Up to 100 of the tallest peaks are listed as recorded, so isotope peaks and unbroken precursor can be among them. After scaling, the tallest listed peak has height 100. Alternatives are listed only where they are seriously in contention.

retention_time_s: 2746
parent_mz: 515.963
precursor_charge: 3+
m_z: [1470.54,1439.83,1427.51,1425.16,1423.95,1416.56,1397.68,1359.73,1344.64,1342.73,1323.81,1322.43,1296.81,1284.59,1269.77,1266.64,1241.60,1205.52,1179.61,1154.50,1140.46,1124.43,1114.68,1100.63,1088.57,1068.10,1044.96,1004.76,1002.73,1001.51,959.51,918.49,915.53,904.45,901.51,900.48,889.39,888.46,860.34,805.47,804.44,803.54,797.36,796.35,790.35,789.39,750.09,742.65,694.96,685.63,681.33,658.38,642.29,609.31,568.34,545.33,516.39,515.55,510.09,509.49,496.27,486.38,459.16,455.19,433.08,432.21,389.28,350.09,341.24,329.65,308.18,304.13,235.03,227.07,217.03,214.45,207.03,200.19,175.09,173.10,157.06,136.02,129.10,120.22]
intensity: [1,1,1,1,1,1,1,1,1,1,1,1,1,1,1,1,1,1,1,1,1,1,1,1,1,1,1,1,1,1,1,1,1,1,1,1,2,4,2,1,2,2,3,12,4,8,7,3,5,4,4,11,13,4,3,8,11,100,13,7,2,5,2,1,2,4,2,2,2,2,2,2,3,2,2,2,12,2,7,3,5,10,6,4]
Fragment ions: y1 +R (175.09), y2 +E (304.13), y3 +K (432.21), y4 +L (545.33), y5 +L (658.38), y5 2+ (329.65), y7 +FV (904.45), y10 +GED (1205.52), b3 +RAI (341.24), b6 +GED (642.29), b7 +F (789.39), b8 +V (888.46), b9 +L (1001.51), b10 +L (1114.68), y1-H2O (157.06), a1 (129.10), imm(F) (120.22), y3 isotope (433.08), b7 isotope (790.35), b8 isotope (889.39)
Peptide matches:
1. RAIGEDFVLLKER: 99%
Modifications: none; Molecular formula: C69H116N20O20; Calculated monoisotopic mass: 1544.8675 Da; Cleavages seen: 8 of 12; From protein: Misshapen-like kinase 1 (Mink1, Q9JM52); Protein positions: 772-784

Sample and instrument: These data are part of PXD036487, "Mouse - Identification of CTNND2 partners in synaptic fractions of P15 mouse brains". Organism of origin: Mus musculus. Sample conditions: strain: Swiss; material: brain synaptic membrane fraction; time: postnatal day 15. Cleaved with trypsin. Acquisition: HCD on Orbitrap Fusion. Fragment m/z values are accurate only to about 0.5.